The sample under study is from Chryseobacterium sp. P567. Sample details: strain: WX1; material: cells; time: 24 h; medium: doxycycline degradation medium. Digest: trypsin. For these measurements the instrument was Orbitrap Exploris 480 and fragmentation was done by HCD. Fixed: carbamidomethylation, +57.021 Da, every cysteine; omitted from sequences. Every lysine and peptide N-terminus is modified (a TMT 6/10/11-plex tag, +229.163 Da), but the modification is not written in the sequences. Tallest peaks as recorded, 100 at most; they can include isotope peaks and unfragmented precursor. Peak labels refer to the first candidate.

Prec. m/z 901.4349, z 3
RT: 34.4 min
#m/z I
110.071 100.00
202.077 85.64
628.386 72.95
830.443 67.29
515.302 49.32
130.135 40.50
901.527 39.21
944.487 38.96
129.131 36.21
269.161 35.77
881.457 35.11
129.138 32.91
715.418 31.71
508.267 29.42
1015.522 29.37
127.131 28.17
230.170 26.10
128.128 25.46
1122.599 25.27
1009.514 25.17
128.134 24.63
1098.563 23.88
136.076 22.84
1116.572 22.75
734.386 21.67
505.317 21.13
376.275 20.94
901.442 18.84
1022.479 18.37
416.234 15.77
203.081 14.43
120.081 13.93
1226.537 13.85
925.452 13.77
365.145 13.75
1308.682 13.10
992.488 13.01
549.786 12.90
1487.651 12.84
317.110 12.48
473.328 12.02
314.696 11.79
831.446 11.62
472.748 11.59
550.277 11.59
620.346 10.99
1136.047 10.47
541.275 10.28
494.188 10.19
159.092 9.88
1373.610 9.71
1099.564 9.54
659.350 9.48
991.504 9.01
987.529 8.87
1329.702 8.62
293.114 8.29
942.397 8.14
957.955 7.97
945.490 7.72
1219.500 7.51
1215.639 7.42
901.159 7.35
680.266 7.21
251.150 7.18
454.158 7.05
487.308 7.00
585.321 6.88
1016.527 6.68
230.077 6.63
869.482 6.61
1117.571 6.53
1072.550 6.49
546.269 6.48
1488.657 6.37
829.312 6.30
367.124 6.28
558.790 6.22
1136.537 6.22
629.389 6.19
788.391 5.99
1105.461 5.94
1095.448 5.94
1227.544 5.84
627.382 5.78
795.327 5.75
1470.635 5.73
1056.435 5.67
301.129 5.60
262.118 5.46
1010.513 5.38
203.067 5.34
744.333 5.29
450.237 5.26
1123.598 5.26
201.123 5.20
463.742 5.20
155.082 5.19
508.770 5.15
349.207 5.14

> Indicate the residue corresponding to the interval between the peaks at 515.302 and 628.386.
The peaks are 113.084 apart, matching leucine or isoleucine (L/I) with residue mass 113.084.

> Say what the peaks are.
m/z 110.071: immonium H
m/z 120.081: immonium F
m/z 127.131: tag reporter
m/z 128.128: tag reporter
m/z 128.134: tag reporter
m/z 129.131: tag reporter
m/z 129.138: tag reporter
m/z 130.135: tag reporter
m/z 136.076: immonium Y
m/z 201.123: int(LS)
m/z 203.067: int(SD)
m/z 230.077: int(DN)
m/z 230.170: whole tag
m/z 251.150: y2-H2O
m/z 262.118: int(NF)
m/z 269.161: y2
m/z 301.129: int(YH)
m/z 317.110: int(SDN)
m/z 416.234: b2
m/z 487.308: a3
m/z 515.302: b3
m/z 546.269: y4
m/z 628.386: b4
m/z 629.389: b4 13C
m/z 659.350: y5
m/z 715.418: b5
m/z 744.333: y12 2+
m/z 788.391: y6
m/z 830.443: b6
m/z 831.446: b6 13C
m/z 925.452: y7
m/z 944.487: b7
m/z 945.490: b7 13C
m/z 957.955: b16 2+
m/z 987.529: a8
m/z 1015.522: b8
m/z 1016.527: b8 13C
m/z 1022.479: b17 2+
m/z 1098.563: b9-H2O
m/z 1099.564: b9-H2O 13C
m/z 1116.572: b9
m/z 1117.571: b9 13C
m/z 1136.047: b19 2+
m/z 1215.639: b10
m/z 1226.537: y10
m/z 1227.544: y10 13C
m/z 1373.610: y11
m/z 1470.635: y12-NH3
m/z 1487.651: y12
m/z 1488.657: y12 13C

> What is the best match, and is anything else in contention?
GEVLSDNATVNFGEDHELNYHL, probability 0.99

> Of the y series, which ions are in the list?
y2, y4, y5, y6, y7, y10, y11 and y12.

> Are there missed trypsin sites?
Zero.